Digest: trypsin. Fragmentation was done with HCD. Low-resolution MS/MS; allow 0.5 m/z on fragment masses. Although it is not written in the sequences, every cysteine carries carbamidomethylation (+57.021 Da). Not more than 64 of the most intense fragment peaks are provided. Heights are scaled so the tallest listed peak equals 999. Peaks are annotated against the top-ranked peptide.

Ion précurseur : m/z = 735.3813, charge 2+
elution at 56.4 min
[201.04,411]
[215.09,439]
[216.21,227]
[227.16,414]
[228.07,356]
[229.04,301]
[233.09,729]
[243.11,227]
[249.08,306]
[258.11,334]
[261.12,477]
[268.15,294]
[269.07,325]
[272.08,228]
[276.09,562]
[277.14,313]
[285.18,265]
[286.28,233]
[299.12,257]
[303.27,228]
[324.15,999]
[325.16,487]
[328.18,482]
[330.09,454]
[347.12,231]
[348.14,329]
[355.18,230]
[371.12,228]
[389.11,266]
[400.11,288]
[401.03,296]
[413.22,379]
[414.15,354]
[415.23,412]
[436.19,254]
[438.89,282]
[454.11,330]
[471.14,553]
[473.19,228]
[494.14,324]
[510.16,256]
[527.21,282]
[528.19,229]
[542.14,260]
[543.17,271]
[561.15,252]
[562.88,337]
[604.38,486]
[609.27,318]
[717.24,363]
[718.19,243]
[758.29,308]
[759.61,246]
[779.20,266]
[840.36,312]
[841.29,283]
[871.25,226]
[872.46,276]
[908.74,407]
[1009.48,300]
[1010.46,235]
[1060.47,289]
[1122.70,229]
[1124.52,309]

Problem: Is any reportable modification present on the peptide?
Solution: Negative.

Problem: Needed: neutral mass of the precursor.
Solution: Neutral mass: 1468.748 Da; formula: (m/z − 1.00728) × 2.

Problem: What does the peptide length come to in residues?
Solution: The peptide has 13 residues.

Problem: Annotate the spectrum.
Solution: [(276.09, "y2+"), (347.12, "y3+"), (494.14, "y4+"), (609.27, "y5+"), (355.18, "y6++"), (1009.48, "y9+"), (261.12, "b2+"), (348.14, "b3+"), (243.11, "b2-H2O+"), (330.09, "b3-H2O+"), (233.09, "a2+"), (1010.46, "y9+ M+1")]

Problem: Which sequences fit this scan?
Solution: LFSLTEAVDFAEK
Confidence: 99%

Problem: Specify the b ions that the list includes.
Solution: b2 and b3.

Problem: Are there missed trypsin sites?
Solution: Count: 0.

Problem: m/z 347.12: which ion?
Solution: The peak at m/z 347.12 is y3+: the last 3 residues (AEK), charge 1+.

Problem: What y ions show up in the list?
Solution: y2, y3, y4, y5, y6 and y9.